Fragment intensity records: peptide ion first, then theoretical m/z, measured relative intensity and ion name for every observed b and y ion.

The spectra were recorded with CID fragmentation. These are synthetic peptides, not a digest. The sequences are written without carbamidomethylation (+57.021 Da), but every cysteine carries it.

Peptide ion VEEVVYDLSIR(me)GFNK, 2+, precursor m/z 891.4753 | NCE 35
261.156 = 1.0 (y(2))
358.161 = 27.0 (b(3))
408.224 = 1.0 (y(3))
418.243 = 1.0 (y(7)²⁺)
457.229 = 28.0 (b(4))
465.246 = 11.0 (y(4))
474.785 = 4.0 (y(8)²⁺)
556.298 = 13.0 (b(5))
613.830 = 7.0 (y(10)²⁺)
635.362 = 20.0 (y(5))
659.356 = 3.0 (b(11)²⁺)
663.364 = 13.0 (y(11)²⁺)
687.867 = 3.0 (b(12)²⁺)
712.898 = 25.0 (y(12)²⁺)
719.361 = 8.0 (b(6))
748.446 = 19.0 (y(6))
761.401 = 7.0 (b(13)²⁺)
777.420 = 43.0 (y(13)²⁺)
818.422 = 8.0 (b(14)²⁺)
834.388 = 19.0 (b(7))
835.478 = 53.0 (y(7))
841.941 = 12.0 (y(14)²⁺)
947.472 = 4.0 (b(8))
948.562 = 85.0 (y(8))
1034.504 = 3.0 (b(9))
1063.589 = 64.0 (y(9))
1226.653 = 100.0 (y(10))
1317.705 = 21.0 (b(11))
1325.721 = 49.0 (y(11))
1374.726 = 4.0 (b(12))
1424.790 = 6.0 (y(12))
1521.795 = 16.0 (b(13))
1553.832 = 4.0 (y(13))
1635.838 = 10.0 (b(14))

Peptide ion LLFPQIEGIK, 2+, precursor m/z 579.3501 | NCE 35
227.175 = 25.0 (b(2))
260.197 = 2.0 (y(2))
317.218 = 2.0 (y(3))
374.244 = 19.0 (b(3))
392.732 = 9.0 (y(7)²⁺)
446.261 = 2.0 (y(4))
466.266 = 100.0 (y(8)²⁺)
471.297 = 2.0 (b(4))
522.808 = 16.0 (y(9)²⁺)
559.345 = 2.0 (y(5))
687.404 = 2.0 (y(6))
712.439 = 2.0 (b(6))
784.456 = 82.0 (y(7))
841.482 = 2.0 (b(7))
898.503 = 3.0 (b(8))
931.525 = 49.0 (y(8))
1011.587 = 3.0 (b(9))
1044.609 = 2.0 (y(9))

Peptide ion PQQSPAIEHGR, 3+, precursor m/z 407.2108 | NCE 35
175.119 = 2.0 (y(1))
185.103 = 12.0 (y(3)²⁺)
226.119 = 28.0 (b(2))
232.140 = 16.0 (y(2))
249.625 = 6.0 (y(4)²⁺)
306.167 = 25.0 (y(5)²⁺)
341.685 = 2.0 (y(6)²⁺)
354.177 = 9.0 (b(3))
369.199 = 69.0 (y(3))
390.212 = 26.0 (y(7)²⁺)
433.728 = 22.0 (y(8)²⁺)
441.209 = 12.0 (b(4))
494.746 = 8.0 (b(9)²⁺)
498.242 = 100.0 (y(4))
523.257 = 2.0 (b(10)²⁺)
561.786 = 8.0 (y(10)²⁺)
609.299 = 46.0 (b(6))
611.326 = 22.0 (y(5))
682.363 = 5.0 (y(6))
722.383 = 8.0 (b(7))
779.416 = 9.0 (y(7))
851.426 = 3.0 (b(8))
866.448 = 2.0 (y(8))